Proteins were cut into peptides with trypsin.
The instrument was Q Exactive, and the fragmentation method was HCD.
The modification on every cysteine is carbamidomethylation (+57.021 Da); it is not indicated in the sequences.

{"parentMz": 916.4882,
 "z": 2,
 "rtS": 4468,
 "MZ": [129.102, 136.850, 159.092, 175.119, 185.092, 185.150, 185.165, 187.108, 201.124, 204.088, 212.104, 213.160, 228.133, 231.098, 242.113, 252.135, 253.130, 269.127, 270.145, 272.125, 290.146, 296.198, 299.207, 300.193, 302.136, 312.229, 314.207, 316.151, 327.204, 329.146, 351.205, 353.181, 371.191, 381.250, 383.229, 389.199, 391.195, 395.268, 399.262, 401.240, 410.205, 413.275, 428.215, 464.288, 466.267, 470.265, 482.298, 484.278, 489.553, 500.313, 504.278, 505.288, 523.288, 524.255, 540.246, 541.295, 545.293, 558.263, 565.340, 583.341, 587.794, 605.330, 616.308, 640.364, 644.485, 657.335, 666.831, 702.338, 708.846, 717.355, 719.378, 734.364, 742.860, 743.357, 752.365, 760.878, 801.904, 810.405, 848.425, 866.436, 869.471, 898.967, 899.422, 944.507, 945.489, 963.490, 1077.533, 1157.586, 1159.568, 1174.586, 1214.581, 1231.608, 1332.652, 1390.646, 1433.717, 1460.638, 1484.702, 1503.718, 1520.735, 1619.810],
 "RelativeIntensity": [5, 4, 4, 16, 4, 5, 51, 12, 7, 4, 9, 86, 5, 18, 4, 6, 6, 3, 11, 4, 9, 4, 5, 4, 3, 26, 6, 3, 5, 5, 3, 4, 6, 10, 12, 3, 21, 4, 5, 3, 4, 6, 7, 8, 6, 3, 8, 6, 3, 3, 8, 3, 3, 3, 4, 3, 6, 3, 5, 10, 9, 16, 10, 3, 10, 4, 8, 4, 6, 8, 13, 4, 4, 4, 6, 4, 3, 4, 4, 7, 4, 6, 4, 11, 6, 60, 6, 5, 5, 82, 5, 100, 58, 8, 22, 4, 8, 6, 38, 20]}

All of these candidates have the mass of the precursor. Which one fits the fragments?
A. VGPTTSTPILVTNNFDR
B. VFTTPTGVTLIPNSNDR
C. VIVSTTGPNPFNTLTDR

Candidate C: VIVSTTGPNPFNTLTDR.

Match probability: 99%
Peak identities: y1 = 175.12, a2 = 185.17, int VS = 187.11, int PN = 212.10, b2 = 213.16, int GPN = 269.13, y2 = 290.15, int IVS = 300.19, b3 = 312.23, b4-H2O = 381.25, y3 = 391.20, b4 = 399.26, int IVST = 401.24, b5-H2O = 482.30, b5 = 500.31, y4 = 504.28, b6-H2O = 583.34, y10²⁺ = 587.79, y5 = 605.33, y11²⁺ = 616.31, b7-H2O = 640.36, y12²⁺ = 666.83, y6-NH3 = 702.34, y13-NH3²⁺ = 708.85, y13²⁺ = 717.36, y14-NH3²⁺ = 752.37, y14²⁺ = 760.88, y15²⁺ = 810.41, y7-H2O = 848.43, y7 = 866.44, b9 = 869.47, y8-H2O = 945.49, y8 = 963.49, y9 = 1077.53, y10 = 1174.59, y11-NH3 = 1214.58, y11 = 1231.61, y12 = 1332.65, y13 = 1433.72, y14-NH3 = 1503.72, y14 = 1520.74, y15 = 1619.81